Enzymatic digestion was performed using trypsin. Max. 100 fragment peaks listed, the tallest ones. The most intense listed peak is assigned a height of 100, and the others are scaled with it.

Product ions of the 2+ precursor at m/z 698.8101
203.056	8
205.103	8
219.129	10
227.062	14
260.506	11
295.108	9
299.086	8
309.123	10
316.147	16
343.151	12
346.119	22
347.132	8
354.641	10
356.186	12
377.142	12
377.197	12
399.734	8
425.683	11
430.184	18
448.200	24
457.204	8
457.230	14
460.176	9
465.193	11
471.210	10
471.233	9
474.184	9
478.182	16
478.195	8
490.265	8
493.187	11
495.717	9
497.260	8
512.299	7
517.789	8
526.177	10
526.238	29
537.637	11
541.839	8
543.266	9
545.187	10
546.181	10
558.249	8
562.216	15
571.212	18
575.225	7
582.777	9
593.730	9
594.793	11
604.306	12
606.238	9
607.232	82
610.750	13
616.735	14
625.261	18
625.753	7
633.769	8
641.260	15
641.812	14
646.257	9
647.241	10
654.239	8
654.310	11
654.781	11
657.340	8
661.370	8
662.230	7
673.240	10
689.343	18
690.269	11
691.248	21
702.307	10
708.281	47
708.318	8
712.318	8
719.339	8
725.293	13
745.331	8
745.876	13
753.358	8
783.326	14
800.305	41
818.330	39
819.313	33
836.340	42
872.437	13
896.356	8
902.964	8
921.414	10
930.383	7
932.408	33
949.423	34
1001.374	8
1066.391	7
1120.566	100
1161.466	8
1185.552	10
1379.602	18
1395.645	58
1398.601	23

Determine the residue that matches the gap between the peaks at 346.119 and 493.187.
The residue matching the gap of 147.068 is phenylalanine (F), residue mass 147.068.

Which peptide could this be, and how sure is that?
TEDFNTQLNDSL
P(correct): 0.99

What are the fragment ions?
- y(2), 219.13
- y(4), 448.20
- y(6), 689.34
- b(3), 346.12
- b(4), 493.19
- b(5), 607.23
- b(6), 708.28
- b(7), 836.34
- b(8), 949.42
- y(3)-H2O, 316.15
- y(4)-H2O, 430.18
- b(6)-H2O, 690.27
- b(6)-NH3, 691.25
- b(7)-H2O, 818.33
- b(7)-NH3, 819.31
- b(8)-NH3, 932.41
- b(10)-NH3, 1161.47
- a(4), 465.19
- int(DFN), 377.14

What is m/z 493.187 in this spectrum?
For m/z 493.187, the assignment is b(4): the first 4 residues (TEDF), charge 1+.

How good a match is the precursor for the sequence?
m/z calculated: 698.8150. Resulting error: -7.0 ppm.

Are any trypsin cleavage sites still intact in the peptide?
No, none.

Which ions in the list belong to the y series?
y2, y4 and y6.